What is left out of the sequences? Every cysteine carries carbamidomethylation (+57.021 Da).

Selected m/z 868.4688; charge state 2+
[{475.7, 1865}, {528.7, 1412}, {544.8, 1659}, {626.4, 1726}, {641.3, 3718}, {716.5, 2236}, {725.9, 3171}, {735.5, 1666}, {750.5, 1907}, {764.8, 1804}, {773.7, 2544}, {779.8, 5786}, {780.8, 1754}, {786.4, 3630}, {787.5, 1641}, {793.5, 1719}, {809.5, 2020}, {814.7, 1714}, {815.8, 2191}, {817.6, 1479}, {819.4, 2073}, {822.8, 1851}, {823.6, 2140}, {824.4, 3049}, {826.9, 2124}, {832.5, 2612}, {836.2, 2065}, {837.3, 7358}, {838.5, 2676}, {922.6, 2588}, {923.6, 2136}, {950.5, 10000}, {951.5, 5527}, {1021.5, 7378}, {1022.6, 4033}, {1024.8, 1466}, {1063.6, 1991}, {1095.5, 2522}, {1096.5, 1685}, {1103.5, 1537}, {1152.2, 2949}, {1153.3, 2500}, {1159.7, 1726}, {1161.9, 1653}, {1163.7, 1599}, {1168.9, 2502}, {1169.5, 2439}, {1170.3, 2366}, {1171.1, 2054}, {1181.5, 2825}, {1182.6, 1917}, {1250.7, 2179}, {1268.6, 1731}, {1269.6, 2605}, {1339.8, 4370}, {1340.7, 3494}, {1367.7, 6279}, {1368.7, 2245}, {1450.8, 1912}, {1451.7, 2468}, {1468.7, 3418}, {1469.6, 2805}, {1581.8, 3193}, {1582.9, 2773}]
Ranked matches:
1. ACGVSR[Label:13C(6)15N(4)]PVIACSVTIK[Label:13C(6)15N(2)] (confident, 99%)
Modified residues: a heavy SILAC label on R6 and a heavy SILAC label on K16; Formula: C60[13C]12H128N16[15N]6O22S2; Backbone bonds with an ion: 9 of 15; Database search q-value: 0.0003; From protein: NHP2-like protein 1 (SNU13, P55769); Observed mass: 1734.923 Da
Labelled peaks: {"786.4": "y7", "1095.5": "y10", "641.3": "b6", "837.3": "b8", "950.5": "b9", "475.7": "b9++", "1021.5": "b10", "1181.5": "b11", "1268.6": "b12", "1367.7": "b13", "1468.7": "b14", "1581.8": "b15", "819.4": "b8-H2O", "1450.8": "b14-H2O", "1451.7": "b14-NH3", "787.5": "y7 isotope", "838.5": "b8 isotope", "951.5": "b9 isotope", "1022.6": "b10 isotope", "1096.5": "y10 isotope", "1182.6": "b11 isotope", "1368.7": "b13 isotope", "1469.6": "b14 isotope", "1582.9": "b15 isotope"}

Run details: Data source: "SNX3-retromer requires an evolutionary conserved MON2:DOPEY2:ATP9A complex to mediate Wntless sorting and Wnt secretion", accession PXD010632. Sample organism: Homo sapiens. Recorded for this sample: strain: RPE-1; material: cell lysate; extract: GFP nanotrap immunoprecipitation; silac channels: GFP (light), GFP-SNX3 (medium), GFP-SNX12 (heavy). Proteins were proteolysed with trypsin. The fragmentation method was CID, and the measurements were made on LTQ Orbitrap Velos. MS2 resolution: low (0.5 m/z tolerance).